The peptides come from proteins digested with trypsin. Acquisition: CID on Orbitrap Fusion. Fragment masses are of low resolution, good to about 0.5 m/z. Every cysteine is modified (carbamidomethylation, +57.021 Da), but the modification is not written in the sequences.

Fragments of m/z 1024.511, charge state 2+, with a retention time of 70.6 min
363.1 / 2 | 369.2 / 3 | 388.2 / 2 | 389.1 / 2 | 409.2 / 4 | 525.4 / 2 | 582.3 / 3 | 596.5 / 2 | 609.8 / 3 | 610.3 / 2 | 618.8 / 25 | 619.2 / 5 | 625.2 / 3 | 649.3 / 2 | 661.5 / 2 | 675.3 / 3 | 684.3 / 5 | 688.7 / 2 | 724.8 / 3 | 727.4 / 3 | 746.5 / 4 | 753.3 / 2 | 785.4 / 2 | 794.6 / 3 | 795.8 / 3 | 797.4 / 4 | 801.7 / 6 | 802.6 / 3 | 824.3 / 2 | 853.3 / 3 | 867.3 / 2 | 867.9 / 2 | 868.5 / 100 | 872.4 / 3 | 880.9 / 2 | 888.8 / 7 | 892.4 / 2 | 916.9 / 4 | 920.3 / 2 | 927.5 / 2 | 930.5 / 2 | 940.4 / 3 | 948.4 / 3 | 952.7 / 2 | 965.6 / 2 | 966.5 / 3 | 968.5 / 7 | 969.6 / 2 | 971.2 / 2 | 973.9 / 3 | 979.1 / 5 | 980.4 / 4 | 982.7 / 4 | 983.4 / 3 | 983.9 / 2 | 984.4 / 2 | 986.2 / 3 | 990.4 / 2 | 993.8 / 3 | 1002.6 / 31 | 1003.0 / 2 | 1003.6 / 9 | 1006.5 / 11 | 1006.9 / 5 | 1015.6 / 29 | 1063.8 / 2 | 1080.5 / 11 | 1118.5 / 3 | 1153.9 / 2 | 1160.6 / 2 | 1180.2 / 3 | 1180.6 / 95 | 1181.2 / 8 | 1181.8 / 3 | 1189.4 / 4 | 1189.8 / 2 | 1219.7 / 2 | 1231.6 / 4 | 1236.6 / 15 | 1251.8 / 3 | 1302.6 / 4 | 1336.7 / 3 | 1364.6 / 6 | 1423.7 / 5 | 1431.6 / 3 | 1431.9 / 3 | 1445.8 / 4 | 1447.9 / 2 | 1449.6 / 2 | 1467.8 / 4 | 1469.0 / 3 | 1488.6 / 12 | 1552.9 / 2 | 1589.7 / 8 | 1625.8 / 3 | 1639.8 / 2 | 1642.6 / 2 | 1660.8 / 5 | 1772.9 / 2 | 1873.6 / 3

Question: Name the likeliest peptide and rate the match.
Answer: VVATATGPDRPDALTCFTR - 99%

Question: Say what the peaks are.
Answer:
525.4: b6-H2O
582.3: b7-H2O
618.8: y10++
684.3: y5
797.4: y6
868.5: y7
968.5: b10
969.6: b10 M+1
983.4: y8
1015.6: p-H2O++
1080.5: y9
1180.6: b12
1236.6: y10
1336.7: a14
1488.6: y13-NH3
1625.8: b16
1660.8: y15-NH3
1772.9: b17

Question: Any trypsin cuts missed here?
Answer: Missed cleavages: none.

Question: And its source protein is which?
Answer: ACT domain-containing protein (AB1Y20_002612, A0AB34J9J7), residues 5 to 23.